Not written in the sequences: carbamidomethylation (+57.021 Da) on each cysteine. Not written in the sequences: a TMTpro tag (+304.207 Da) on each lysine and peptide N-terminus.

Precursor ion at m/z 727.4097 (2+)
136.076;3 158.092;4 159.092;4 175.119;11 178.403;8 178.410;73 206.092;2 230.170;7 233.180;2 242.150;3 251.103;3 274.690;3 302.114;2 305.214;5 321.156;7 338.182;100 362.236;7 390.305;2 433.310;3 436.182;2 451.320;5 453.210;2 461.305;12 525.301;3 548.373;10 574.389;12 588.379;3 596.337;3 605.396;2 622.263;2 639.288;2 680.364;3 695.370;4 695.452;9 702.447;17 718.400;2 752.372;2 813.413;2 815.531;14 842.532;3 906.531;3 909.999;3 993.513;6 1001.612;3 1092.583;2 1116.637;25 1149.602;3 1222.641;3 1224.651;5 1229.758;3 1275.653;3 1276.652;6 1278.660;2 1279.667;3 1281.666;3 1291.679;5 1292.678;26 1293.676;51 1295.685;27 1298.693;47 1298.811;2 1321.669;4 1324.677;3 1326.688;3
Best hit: GVIQLWDYR, 99%
Mods: only the fixed ones; Formula: C62[13C]7H105N15[15N]2O17; Bond coverage: 8 of 8; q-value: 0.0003; From protein: Coatomer subunit alpha (COPA, P53621); Location: 31-39; Neutral mass: 1452.805 Da; Residues whose order the peaks leave open: none
Marked peaks: Imm-Y 136.08, y(1)-NH3 158.09, Imm-W 159.09, y(1) 175.12, internal IQ 242.15, internal WD 302.11, intact tag 305.21, y(2)-NH3 321.16, y(2) 338.18, b(1) 362.24, a(2) 433.31, y(3)-NH3 436.18, y(3) 453.21, b(2) 461.31, b(3) 574.39, y(4)-NH3 622.26, y(4) 639.29, b(4) 702.45, p-H2O^2 718.40, y(5) 752.37, b(5) 815.53, y(7) 993.51, b(6) 1001.61, y(8) 1092.58, b(7) 1116.64

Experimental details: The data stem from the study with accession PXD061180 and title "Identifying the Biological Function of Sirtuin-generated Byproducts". This one is from Homo sapiens. Sample details: strain: HCT116; material: cell lysate; extract: soluble fraction after 48-58 °C heat gradient; multiplexed treatments: water control, O-acetyl-ADP-ribose, ADP-ribose, nicotinamide, NAD, AMP (1 mM each). The peptides result from digestion with trypsin. These are HCD spectra acquired on Orbitrap Fusion Lumos.